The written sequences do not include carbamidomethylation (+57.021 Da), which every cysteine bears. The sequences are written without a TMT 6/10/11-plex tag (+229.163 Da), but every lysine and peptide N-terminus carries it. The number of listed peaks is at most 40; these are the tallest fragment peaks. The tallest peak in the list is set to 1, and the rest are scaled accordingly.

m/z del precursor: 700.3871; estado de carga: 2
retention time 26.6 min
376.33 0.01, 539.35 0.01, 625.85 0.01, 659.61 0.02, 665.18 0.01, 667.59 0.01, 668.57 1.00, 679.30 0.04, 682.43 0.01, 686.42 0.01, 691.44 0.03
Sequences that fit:
1. DGM[Oxidation]QALYK, fairly high
Modified residues: oxidation on M3; Intensity explained: 3%; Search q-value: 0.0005; Protein match: Hephaestin (HEPH, Q9BQS7); Protein's organism: Homo sapiens; Precursor neutral mass: 1398.760 Da
Marked peaks: {"691.44": "prec-H2O++"}

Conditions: The sample comes from Homo sapiens. Sample details: run type: fraction series; material: hiPSC-derived pancreatic endocrine cells and adult pancreatic islets (mixed in TMT pool); extract: basic pH reversed-phase peptide fraction. The digest was prepared with trypsin. Fragmentation: CID; instrument: Orbitrap Fusion. Fragment tolerance: 0.5 m/z.